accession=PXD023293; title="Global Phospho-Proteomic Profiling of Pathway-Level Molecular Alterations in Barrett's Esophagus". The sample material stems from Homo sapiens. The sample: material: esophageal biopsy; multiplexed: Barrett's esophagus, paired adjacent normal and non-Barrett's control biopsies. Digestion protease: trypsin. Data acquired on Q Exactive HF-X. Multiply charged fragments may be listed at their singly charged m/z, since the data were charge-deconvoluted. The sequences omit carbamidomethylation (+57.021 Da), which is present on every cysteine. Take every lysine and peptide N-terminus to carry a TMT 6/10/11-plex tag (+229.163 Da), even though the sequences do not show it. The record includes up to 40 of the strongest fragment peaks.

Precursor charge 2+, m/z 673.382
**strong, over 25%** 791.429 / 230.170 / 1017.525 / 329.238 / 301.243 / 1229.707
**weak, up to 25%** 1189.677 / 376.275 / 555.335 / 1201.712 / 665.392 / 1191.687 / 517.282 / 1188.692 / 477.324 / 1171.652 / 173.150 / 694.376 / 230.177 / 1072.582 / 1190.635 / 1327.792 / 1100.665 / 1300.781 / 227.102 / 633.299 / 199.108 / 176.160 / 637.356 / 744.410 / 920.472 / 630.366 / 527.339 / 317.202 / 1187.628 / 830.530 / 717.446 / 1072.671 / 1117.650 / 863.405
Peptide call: VPEPGCTK
Confidence: high
Next best: none close
Modifications: only the fixed ones | Formula: C53[13C]8H102N12[15N]2O17S | Theoretical neutral mass: 1344.7477 Da | Bond coverage: 7 of 7 | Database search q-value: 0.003 | Protein match: Small proline-rich protein 3 (SPRR3, Q9UBC9) | Protein's organism: Homo sapiens | Neutral mass: 1344.749 Da
Assignments: 199.108: internal-PE-CO | 227.102: internal-PE | 230.170: cleaved tag | 301.243: a1 | 329.238: b1 | 376.275: y1 | 477.324: y2 | 527.339: a3 | 555.335: b3 | 637.356: y3 | 694.376: y4 | 791.429: y5 | 920.472: y6 | 1017.525: y7